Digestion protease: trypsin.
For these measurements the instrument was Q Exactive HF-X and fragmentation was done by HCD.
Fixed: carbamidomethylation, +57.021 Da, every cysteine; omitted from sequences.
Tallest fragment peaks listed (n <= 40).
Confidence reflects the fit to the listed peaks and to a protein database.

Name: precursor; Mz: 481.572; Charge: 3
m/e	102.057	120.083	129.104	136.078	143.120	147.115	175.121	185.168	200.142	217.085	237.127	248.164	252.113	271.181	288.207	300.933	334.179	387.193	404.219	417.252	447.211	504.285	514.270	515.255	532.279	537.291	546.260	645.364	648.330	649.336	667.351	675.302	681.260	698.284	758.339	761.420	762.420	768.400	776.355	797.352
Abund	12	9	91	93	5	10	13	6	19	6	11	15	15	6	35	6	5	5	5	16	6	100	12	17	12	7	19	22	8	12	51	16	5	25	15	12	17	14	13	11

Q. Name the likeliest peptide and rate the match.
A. AKGSSDETYSELR - high, 98%

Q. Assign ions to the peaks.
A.
  102.057 imm E
  120.083 b3-18(2+)
  136.078 imm Y
  175.121 y1
  200.142 b2
  217.085 internal SE
  271.181 y2-17
  288.207 y2
  334.179 y5(2+)
  417.252 y3
  504.285 y4
  546.260 b6
  649.336 y5-18
  667.351 y5
  675.302 b7
  758.339 b8-18
  768.400 y6
  776.355 b8
Probable second peptide in the scan: NHTETDVLQQEK (3+), giving y1 147.115, b2 252.113, y3 404.219, y4 532.279, y5 645.364, b6 698.284, b7 797.352